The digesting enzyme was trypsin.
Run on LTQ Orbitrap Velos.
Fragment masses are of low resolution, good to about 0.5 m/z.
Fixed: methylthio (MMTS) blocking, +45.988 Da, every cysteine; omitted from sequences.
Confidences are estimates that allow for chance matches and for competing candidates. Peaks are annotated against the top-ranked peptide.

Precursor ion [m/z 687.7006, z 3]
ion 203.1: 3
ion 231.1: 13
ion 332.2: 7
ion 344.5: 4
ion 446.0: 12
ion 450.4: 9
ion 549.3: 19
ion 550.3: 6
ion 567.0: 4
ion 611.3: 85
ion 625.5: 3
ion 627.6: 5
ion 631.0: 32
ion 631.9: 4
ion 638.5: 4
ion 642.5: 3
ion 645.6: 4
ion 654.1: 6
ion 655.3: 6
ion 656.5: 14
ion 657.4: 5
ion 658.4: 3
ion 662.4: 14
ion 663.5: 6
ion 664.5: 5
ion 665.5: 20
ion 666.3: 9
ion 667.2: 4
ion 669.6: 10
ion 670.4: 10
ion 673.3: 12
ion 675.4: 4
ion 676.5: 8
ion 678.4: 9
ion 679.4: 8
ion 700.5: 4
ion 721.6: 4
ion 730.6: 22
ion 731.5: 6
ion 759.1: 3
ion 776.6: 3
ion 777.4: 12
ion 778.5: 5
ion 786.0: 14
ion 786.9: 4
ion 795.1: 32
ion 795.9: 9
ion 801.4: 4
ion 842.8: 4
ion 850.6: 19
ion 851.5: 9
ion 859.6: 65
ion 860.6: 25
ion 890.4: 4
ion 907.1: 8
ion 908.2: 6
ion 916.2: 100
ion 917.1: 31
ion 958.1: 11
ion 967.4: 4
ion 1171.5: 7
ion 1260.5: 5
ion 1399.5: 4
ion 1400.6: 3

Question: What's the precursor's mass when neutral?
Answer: In daltons, 2060.080, from (m/z − 1.00728) × 3.

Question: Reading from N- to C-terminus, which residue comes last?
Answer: Lysine, K.

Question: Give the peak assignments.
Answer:
m/z 916.2: y16 2+
m/z 611.3: y16 3+
m/z 859.6: y15 2+
m/z 631.0: y11 2+
m/z 795.1: y14 2+
m/z 730.6: y13 2+
m/z 850.6: y15-H2O 2+
m/z 549.3: y4
m/z 662.4: y5
m/z 786.0: y14-H2O 2+
m/z 231.1: b2
m/z 777.4: y6
m/z 446.0: y7 2+
m/z 673.3: b6
m/z 958.1: b17 2+
m/z 450.4: y3
m/z 907.1: y16-H2O 2+
m/z 1171.5: b11
m/z 550.3: y4 iso1
m/z 663.5: y5 iso1
m/z 778.5: y6 iso1
m/z 700.5: b13 2+
m/z 801.4: b7
m/z 1399.5: b13
m/z 890.4: y7
m/z 203.1: a2
m/z 1400.6: b13 iso1

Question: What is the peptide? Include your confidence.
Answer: TEIEEAKPTGDLDIVFRK - 99%

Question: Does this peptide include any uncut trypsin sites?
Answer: Missed cleavage count: 1; located after R17.

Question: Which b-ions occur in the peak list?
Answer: b2, b6, b7, b11, b13 and b17.

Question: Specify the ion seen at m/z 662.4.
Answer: m/z 662.4, ion y5, the last 5 residues (IVFRK), charge 1+.

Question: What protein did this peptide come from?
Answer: 27 kDa hemolymph protein (BEMITA_LOCUS8432, A0A9P0CEU1), residues 111 to 128.